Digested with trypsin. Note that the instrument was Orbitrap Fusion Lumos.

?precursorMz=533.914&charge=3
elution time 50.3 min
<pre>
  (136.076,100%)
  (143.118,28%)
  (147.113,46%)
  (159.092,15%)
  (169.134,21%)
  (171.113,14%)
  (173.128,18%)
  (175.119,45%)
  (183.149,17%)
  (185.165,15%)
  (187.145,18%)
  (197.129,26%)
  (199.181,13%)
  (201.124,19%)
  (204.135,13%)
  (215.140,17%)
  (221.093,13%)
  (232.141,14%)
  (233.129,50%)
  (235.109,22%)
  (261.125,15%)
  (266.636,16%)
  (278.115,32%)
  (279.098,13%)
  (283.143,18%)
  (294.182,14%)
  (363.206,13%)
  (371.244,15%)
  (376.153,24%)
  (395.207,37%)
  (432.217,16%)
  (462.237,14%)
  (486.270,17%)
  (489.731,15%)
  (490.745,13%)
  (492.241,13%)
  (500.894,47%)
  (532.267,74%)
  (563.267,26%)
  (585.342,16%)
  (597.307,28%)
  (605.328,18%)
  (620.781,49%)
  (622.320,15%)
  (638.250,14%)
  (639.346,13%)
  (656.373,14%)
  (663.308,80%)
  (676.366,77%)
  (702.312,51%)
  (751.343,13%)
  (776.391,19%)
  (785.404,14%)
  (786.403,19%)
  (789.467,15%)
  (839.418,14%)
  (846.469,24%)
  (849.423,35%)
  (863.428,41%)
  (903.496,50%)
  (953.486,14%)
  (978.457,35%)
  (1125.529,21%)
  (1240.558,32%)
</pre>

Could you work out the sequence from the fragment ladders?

Precursor record: m/z 533.914 | charge 3+ | neutral mass 1598.720 Da.

The y series is read from the C-terminus and starts from water plus a proton (19.018):
y1 175.119: +156.101 = R
y2 232.141: +57.022 = G
y3 395.207: +163.066 = Y
y4 532.267: +137.060 = H
y5 663.308: +131.041 = M
y6 776.391: +113.083 = L/I
y7 863.428: +87.037 = S
y8 978.457: +115.029 = D
y9 1125.529: +147.072 = F
y10 1240.558: +115.029 = D
Last y ion to whole peptide (MH+): 359.17 = a gap, not read here

The steps fix [359.17 Da]DFDSLMHYGR, where a mass stands for residues that they leave open. L stands for leucine or isoleucine, which have the same mass.

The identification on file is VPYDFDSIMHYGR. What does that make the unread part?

The gap of 359.17 is VPY, calculated 359.185.
Calculated mass 1598.719 Da; observed 1598.720 Da.

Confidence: very strong, 99%
Fragment matches: 175.119: y_1; 232.141: y_2; 395.207: y_3; 532.267: y_4; 266.636: y_4²⁺; 663.308: y_5; 776.391: y_6; 863.428: y_7; 432.217: y_7²⁺; 978.457: y_8; 489.731: y_8²⁺; 1125.529: y_9; 563.267: y_9²⁺; 1240.558: y_10; 620.781: y_10²⁺; 702.312: y_11²⁺; 500.894: y_12³⁺; 197.129: b_2; 169.134: a_2; 173.128: SI-CO internal; 201.124: SI internal; 221.093: YG internal; 233.129: PY-CO internal; 261.125: PY internal; 279.098: YD internal; 376.153: PYD internal; 638.250: PYDFD internal; 136.076: immonium Y